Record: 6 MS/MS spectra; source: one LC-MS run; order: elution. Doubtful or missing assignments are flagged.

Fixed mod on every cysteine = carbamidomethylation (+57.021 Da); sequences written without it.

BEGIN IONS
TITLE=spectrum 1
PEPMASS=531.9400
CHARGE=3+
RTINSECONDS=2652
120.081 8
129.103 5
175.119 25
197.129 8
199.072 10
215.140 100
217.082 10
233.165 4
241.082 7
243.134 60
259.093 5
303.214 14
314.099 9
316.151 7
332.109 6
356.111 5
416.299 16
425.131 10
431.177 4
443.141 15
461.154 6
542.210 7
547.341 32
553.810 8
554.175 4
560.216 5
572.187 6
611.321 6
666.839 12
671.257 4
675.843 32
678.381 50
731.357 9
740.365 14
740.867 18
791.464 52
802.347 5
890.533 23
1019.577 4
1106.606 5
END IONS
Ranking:
  DKEN[Deamidated]MALIMMLKR (confidence 90%)
Interpreted peaks: y1 at 175.119, y2 at 303.214, y3 at 416.299, y4 at 547.341, y11-H2O^2+ at 666.839, y5 at 678.381, y6 at 791.464

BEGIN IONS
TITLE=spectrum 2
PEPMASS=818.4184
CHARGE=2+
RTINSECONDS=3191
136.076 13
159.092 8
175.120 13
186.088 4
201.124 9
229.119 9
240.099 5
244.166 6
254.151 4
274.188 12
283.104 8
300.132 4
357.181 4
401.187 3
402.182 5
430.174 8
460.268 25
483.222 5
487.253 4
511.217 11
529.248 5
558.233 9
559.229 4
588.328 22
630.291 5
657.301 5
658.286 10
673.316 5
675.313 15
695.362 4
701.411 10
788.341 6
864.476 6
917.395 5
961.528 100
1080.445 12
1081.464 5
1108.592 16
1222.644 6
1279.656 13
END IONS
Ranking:
  VEQGNFPYLQWVR (confidence 99%)
Interpreted peaks: immonium Y at 136.076, immonium W at 159.092, y1 at 175.120, int QG at 186.088, a2 at 201.124, b2 at 229.119, y2 at 274.188, int QGN at 300.132, b3 at 357.181, y3 at 460.268, b5-NH3 at 511.217, y4 at 588.328, b6-H2O at 657.301, b6-NH3 at 658.286, b6 at 675.313, y5 at 701.411, y6 at 864.476, y7 at 961.528, y8 at 1108.592, y9 at 1222.644, y10 at 1279.656

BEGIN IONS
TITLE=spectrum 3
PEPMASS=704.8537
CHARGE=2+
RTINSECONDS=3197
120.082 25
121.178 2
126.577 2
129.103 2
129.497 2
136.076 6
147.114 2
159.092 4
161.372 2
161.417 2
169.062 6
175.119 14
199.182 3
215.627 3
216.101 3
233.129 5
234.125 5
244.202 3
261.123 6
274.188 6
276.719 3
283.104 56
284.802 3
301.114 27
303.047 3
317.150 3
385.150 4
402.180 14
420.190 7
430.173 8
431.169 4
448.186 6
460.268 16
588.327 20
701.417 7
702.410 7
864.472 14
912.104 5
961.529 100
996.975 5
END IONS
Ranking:
  Q[Deamidated]GNFPYLQWVR (confidence 80%)
  QGN[Deamidated]FPYLQWVR (confidence 15%)
The site of the modification is ambiguous.
Interpreted peaks under the best match: immonium F at 120.082, immonium Y at 136.076, immonium W at 159.092, b2-H2O at 169.062, y1 at 175.119, int PY-CO at 233.129, int PY at 261.123, y2 at 274.188, b3-H2O at 283.104, b3 at 301.114, a4 at 420.190, b4-H2O at 430.173, b4 at 448.186, y3 at 460.268, y4 at 588.327, y5 at 701.417, y6 at 864.472, y7 at 961.529

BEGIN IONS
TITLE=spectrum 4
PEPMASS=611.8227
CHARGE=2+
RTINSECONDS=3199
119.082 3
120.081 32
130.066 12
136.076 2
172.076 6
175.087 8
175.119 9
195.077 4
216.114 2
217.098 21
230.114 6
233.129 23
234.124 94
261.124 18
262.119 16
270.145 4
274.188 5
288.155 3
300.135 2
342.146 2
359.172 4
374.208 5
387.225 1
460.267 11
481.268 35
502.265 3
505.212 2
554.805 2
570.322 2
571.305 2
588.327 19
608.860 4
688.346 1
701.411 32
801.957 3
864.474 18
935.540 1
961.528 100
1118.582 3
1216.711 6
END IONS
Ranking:
  NFPYLQWVR (confidence 99%)
Interpreted peaks: immonium F at 120.081, immonium Y at 136.076, y1 at 175.119, int PY-CO at 233.129, a2 at 234.124, int PY at 261.124, b2 at 262.119, y2 at 274.188, b3-NH3 at 342.146, b3 at 359.172, int PYL at 374.208, y3 at 460.267, y7^2+ at 481.268, int PYLQ at 502.265, b4-NH3 at 505.212, y8^2+ at 554.805, y4-NH3 at 571.305, y4 at 588.327, int PYLQW at 688.346, y5 at 701.411, y6 at 864.474, y7 at 961.528

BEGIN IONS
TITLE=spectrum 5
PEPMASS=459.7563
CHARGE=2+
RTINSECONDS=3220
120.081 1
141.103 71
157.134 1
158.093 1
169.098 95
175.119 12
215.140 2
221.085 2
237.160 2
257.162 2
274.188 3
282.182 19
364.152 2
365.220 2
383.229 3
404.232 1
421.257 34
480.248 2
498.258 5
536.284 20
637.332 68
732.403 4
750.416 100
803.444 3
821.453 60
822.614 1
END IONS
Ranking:
  PALTDFVR (confidence 99%)
Interpreted peaks: immonium F at 120.081, a2 at 141.103, y1-NH3 at 158.093, b2 at 169.098, y1 at 175.119, int LT at 215.140, y2-NH3 at 257.162, y2 at 274.188, b3 at 282.182, int TDF at 364.152, b4-H2O at 365.220, b4 at 383.229, y3-NH3 at 404.232, y3 at 421.257, b5-H2O at 480.248, b5 at 498.258, y4 at 536.284, y5 at 637.332, y6-H2O at 732.403, y6 at 750.416, y7-H2O at 803.444, y7 at 821.453

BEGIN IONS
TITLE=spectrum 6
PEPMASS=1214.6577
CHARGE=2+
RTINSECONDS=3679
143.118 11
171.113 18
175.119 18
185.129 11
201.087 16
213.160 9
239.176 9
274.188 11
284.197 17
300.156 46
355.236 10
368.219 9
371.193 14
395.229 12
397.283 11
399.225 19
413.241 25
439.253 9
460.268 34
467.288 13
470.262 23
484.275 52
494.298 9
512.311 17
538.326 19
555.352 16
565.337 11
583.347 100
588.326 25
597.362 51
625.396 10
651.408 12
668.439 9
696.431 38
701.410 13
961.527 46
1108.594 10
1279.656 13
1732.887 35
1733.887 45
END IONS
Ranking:
  VAEVIALPVEQGNFPYLQWVR (confidence 99%)
Interpreted peaks: a2 at 143.118, b2 at 171.113, y1 at 175.119, int IA at 185.129, int AE at 201.087, int VI at 213.160, y2 at 274.188, int VIA at 284.197, b3 at 300.156, int VIAL at 397.283, b4 at 399.225, int AEVI at 413.241, int LPVE at 439.253, y3 at 460.268, b5-H2O at 494.298, b5 at 512.311, a6 at 555.352, b6-H2O at 565.337, b6 at 583.347, y4 at 588.326, a7 at 668.439, b7 at 696.431, y5 at 701.410, y7 at 961.527, y8 at 1108.594, y10 at 1279.656, y14 at 1732.887, y14 iso1 at 1733.887

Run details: The sample under study is from Homo sapiens. The technique used to fragment the peptides was HCD.